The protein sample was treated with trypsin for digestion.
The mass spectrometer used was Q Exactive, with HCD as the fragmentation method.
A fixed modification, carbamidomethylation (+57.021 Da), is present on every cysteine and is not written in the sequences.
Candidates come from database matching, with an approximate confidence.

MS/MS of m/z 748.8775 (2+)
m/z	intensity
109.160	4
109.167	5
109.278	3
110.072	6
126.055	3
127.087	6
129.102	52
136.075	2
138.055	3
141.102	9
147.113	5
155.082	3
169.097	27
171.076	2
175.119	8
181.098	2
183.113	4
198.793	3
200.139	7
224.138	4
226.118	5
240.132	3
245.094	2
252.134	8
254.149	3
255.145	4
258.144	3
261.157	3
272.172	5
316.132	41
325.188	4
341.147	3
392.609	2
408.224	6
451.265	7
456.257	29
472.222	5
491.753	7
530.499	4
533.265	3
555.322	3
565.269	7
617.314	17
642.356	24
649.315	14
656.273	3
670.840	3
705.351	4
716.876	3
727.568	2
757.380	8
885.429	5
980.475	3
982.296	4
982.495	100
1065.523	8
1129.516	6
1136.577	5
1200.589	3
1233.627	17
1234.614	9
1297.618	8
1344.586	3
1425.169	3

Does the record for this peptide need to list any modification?
Yes, namely oxidation on M5.

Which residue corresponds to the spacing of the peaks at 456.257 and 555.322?
A gap of 99.065 fits valine (V), residue mass 99.068.

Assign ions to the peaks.
175.119  y1 +R
272.172  y2 +P
456.257  y4 +PS
555.322  y5 +V
642.356  y6 +S
757.380  y7 +D
982.495  y9 +PQ
491.753  y9^2+
565.269  y10^2+ +M(ox)
1297.618  y12 +PA
649.315  y12^2+
200.139  b2 +AK
255.145  y2-17
1233.627  y12-64
617.314  y12-64^2+
183.113  b2-17
451.265  b5-64
716.876  parent-64^2+
141.102  internal PA-28
169.097  internal PA
226.118  internal PQ
245.094  internal M(ox)P
316.132  internal PAM(ox)
341.147  internal PQD
656.273  internal PAM(ox)PQD

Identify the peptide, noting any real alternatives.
{"AKPAM(ox)PQDSVPSPR": "near certain, 99%"}

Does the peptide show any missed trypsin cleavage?
None were missed.